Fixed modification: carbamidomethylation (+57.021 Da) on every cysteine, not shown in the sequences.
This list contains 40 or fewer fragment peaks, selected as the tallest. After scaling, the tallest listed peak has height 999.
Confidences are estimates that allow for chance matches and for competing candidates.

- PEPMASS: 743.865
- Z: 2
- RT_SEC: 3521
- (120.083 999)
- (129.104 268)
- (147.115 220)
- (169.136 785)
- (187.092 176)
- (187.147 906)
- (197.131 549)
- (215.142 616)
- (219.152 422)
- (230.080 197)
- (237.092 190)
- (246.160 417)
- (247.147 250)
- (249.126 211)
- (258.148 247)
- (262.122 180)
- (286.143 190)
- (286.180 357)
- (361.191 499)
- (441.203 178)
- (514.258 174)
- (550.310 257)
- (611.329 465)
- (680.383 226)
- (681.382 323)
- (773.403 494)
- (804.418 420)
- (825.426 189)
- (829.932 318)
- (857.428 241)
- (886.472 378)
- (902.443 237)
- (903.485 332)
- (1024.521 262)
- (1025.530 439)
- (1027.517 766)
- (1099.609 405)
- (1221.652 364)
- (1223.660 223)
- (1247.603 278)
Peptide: no peptide assigned

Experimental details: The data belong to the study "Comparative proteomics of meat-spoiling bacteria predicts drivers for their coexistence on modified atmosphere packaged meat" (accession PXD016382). Recorded for this sample: material: bacterial cells; medium: meat simulation medium; time: exponential growth phase. Protein cleavage by trypsin. Precursors were fragmented using HCD; instrument: Q Exactive HF-X.